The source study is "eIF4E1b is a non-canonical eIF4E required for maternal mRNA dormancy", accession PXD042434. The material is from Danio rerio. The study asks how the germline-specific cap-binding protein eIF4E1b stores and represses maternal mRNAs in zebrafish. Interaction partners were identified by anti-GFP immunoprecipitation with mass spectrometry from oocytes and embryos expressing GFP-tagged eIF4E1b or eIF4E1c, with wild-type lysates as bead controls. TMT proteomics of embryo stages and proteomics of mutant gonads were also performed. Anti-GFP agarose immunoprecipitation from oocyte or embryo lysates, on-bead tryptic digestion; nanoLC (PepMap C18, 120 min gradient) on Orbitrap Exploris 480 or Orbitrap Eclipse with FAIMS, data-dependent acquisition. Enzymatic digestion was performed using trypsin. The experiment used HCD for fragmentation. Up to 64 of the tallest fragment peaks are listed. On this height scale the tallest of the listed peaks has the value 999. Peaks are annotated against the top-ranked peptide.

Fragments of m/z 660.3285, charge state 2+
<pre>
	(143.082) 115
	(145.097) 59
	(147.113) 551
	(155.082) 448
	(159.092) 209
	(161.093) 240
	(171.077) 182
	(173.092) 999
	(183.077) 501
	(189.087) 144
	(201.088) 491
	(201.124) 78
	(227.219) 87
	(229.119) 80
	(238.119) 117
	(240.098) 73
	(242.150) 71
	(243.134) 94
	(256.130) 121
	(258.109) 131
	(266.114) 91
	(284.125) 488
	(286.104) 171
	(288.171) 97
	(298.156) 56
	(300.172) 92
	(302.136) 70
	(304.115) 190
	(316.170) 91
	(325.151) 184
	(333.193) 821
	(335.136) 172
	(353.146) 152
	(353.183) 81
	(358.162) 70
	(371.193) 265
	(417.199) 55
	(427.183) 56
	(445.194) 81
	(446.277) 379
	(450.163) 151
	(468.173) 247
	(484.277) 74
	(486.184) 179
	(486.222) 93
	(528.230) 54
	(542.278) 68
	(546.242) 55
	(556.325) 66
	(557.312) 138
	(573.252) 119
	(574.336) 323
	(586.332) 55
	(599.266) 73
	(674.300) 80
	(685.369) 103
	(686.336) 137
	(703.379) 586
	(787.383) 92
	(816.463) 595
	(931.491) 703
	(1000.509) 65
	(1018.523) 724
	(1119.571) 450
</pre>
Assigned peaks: y(1) 147.113; y(2) 333.193; y(3) 446.277; y(4) 574.336; y(5) 703.379; y(6) 816.463; y(7) 931.491; y(8) 1018.523; y(9) 1119.571; b(2) 201.088; b(3) 302.136; y(2)-NH3 316.170; y(4)-H2O 556.325; y(4)-NH3 557.312; y(5)-H2O 685.369; y(8)-H2O 1000.509; b(2)-H2O 183.077; b(3)-H2O 284.125; b(5)-H2O 486.184; b(6)-H2O 599.266; a(2) 173.092; internal TS-CO 161.093; internal TS-H2O 171.077; internal TS 189.087; internal DL-CO 201.124; internal DL 229.119; internal EQ-H2O 240.098; internal QL 242.150; internal LE 243.134; internal EQ 258.109; internal TSD-H2O 286.104; internal LW 300.172; internal TSD 304.115; internal LEQ-H2O 353.183; internal DLE 358.162; internal LEQ 371.193; internal TSDL 417.199; internal SDLE 445.194; internal LEQL 484.277; internal DLEQ 486.222; immonium W 159.092
Interpretation: EATSDLEQLWK
Confidence in the match: firm
PTMs: none
Molecular formula: C58H90N14O21
Precursor mass error: +1.5 ppm
Bond coverage: 9 of 10
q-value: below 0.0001
Source protein: Signal recognition particle subunit SRP72 (srp72, A0AC58H971)
Protein's organism: Danio rerio
Neutral mass: 1318.642 Da